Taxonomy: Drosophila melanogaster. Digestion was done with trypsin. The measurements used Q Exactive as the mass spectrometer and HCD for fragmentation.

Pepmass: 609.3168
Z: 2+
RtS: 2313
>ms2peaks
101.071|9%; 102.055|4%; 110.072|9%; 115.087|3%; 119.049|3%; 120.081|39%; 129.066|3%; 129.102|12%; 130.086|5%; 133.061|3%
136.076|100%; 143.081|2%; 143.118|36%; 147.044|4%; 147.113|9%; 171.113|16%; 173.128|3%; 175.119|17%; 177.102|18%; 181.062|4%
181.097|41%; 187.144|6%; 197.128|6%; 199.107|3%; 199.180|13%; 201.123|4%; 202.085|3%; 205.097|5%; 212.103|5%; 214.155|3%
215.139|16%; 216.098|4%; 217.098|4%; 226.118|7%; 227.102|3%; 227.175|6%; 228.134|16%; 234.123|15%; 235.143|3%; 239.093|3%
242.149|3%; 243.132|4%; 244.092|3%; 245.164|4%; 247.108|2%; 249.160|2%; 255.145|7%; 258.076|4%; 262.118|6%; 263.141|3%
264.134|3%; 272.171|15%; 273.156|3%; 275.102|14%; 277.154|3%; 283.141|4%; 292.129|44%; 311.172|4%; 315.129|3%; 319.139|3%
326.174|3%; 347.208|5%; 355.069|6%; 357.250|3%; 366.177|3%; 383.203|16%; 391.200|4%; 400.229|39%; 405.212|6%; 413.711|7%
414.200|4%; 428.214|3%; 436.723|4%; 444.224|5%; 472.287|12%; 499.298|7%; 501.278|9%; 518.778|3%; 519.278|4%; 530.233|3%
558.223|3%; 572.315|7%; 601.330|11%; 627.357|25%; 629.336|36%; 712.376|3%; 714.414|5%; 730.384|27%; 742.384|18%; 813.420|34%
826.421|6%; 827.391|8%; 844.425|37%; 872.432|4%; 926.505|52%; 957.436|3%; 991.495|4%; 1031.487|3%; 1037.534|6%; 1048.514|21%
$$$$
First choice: YQLADQVPQR (confidence 95%)
Modifications: none | Molecular formula: C53H84N16O17 | Monoisotopic mass: 1216.6200 Da | Precursor error: -0.8 ppm | Matched intensity: 38% | From protein: non-specific serine/threonine protein kinase (Lk6, Q94548) | Species: Drosophila melanogaster | Precursor neutral mass: 1216.619 Da | Order taken from the database: Y1-Q2, P8-Q9
Labelled peaks: 175.119 y_1, 400.229 y_3, 499.298 y_4, 627.357 y_5, 742.384 y_6, 813.420 y_7, 926.505 y_8, 292.129 b_2, 405.212 b_3, 383.203 y_3-NH3, 1037.534 y_9-NH3, 518.778 y_9-H2O 2+, 275.102 b_2-NH3, 264.134 a_2, 315.129 int(ADQ), 414.200 int(ADQV), 428.214 int(QLAD), 101.071 imm. Q, 136.076 imm. Y, 519.278 y_9-H2O 2+ 13C